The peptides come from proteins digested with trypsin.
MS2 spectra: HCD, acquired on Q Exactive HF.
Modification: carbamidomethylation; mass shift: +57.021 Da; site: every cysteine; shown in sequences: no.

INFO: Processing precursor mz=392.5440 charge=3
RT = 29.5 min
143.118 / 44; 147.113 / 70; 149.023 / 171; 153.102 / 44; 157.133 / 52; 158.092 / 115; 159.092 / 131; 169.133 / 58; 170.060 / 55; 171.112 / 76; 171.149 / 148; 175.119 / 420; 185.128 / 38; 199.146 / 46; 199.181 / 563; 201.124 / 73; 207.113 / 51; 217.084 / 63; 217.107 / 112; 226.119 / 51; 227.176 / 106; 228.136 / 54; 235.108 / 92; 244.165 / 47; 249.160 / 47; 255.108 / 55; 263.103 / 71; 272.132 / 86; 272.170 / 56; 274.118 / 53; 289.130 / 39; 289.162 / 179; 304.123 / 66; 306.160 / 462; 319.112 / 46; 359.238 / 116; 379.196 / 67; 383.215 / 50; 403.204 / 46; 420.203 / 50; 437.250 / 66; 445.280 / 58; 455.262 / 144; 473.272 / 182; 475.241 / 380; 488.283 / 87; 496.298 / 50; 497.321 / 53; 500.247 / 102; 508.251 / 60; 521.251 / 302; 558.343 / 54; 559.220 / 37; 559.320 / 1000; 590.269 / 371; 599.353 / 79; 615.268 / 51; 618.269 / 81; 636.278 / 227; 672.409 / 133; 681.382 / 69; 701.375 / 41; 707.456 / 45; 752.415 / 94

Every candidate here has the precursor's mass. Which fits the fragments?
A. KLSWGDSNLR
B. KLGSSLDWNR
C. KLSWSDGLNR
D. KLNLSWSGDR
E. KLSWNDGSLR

Best fit: B

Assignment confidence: very strong
Ion assignments: y(1) at 175.12, y(2) at 289.16, y(3) at 475.24, y(4) at 590.27, b(5) at 473.27, y(1)-NH3 at 158.09, b(5)-H2O at 455.26, b(5)-H2O++ at 228.14, a(5) at 445.28, W immonium at 159.09
Likely co-fragmented peptide: VVAGVANALAHR/3 at m/z 393.23, with b(2) at 199.15, y(3) at 383.22, y(4) at 496.30, y(6) at 681.38, y(7) at 752.42